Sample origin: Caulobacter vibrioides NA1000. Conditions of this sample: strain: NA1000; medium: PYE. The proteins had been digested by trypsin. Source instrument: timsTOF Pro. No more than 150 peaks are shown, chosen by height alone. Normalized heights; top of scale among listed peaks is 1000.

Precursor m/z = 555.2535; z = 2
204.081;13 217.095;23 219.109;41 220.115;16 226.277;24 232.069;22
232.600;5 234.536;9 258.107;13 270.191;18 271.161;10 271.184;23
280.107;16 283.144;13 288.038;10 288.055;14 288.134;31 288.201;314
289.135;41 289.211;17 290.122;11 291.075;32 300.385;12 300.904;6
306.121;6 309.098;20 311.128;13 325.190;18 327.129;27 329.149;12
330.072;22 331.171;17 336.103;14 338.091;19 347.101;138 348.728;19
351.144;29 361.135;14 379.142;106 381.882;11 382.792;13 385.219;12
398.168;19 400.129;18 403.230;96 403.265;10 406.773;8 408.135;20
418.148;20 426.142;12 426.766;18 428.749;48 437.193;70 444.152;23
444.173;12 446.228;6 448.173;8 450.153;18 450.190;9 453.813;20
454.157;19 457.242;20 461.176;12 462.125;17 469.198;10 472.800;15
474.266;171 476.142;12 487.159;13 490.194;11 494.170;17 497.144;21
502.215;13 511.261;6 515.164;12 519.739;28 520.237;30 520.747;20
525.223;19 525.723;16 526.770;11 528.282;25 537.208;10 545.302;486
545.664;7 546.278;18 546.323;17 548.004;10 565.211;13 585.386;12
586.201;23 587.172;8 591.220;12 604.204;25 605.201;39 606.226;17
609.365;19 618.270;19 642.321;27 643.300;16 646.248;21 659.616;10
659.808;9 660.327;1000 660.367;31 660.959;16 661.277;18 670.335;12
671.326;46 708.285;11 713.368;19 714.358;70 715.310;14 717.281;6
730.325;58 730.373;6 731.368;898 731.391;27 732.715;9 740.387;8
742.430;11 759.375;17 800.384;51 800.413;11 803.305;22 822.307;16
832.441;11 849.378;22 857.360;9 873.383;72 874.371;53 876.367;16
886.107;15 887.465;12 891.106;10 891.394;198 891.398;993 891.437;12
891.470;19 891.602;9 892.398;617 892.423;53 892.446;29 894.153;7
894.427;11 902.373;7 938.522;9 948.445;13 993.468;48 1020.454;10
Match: AFC[Carbamidomethyl]ADAADLR 0.99
Modified residues: carbamidomethylation on C3 | Error: -4.2 ppm | Share of listed intensity explained: 62% | Cleavages seen: 8 of 9 | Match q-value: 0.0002 | Organism: Caulobacter vibrioides | Measured neutral mass: 1108.492 Da
Annotated peaks: 660.327 -> y6; 891.398 -> y8; 731.368 -> y7; 545.302 -> y5; 288.201 -> y2; 474.266 -> y4; 347.101 -> int C[Carbamidomethyl]AD; 379.142 -> b3; 403.230 -> y3; 873.383 -> y8-H2O; 437.193 -> y8-H2O 2+; 874.371 -> y8-NH3; 219.109 -> b2; 520.237 -> y9 2+ isotope; 351.144 -> a3; 519.739 -> y9 2+; 642.321 -> y6-H2O; 528.282 -> y5-NH3; 457.242 -> y4-NH3; 270.191 -> y2-H2O; 494.170 -> int FC[Carbamidomethyl]AD; 643.300 -> y6-NH3; 822.307 -> b8; 220.115 -> b2 isotope; 361.135 -> b3-H2O; 565.211 -> b5; 258.107 -> int ADA; 385.219 -> y3-H2O; 537.208 -> a5; 1020.454 -> y9-H2O